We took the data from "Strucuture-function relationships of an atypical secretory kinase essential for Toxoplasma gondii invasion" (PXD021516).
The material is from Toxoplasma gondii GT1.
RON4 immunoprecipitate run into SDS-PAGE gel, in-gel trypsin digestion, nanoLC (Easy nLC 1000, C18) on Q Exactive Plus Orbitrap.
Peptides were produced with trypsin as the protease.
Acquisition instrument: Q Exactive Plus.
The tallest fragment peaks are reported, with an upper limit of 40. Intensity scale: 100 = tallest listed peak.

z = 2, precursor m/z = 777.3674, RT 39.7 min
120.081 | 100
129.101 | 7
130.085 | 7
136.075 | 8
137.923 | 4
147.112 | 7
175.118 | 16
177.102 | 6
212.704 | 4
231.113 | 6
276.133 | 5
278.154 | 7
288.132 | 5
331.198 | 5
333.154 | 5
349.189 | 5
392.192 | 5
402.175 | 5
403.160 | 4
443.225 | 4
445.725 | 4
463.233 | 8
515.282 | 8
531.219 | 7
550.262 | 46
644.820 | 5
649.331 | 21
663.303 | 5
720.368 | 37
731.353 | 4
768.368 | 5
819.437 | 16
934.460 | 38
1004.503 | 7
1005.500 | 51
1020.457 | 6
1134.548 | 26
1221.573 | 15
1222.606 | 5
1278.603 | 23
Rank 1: AGFGSEADVAVSNAMK [99%]
Elemental formula: C65H104N18O24S | Precursor mass error: +0.7 ppm | Share of listed intensity explained: 79% | Protein: phenylalanine--tRNA ligase (TGGT1_234505, A0A125YPN5) | Observed mass: 1552.720 Da | Order not shown by the fragments: A1-F3
Assignments:
120.081  immonium F
1005.500  y10
550.262  y5
934.460  y9
720.368  y7
1134.548  y11
1278.603  y13
649.331  y6
819.437  y8
1221.573  y12
463.233  y4
278.154  y2
531.219  b6-H2O
129.101  y1-H2O
147.112  y1
130.085  y1-NH3
402.175  b5-H2O
333.154  b4
349.189  y3
276.133  b3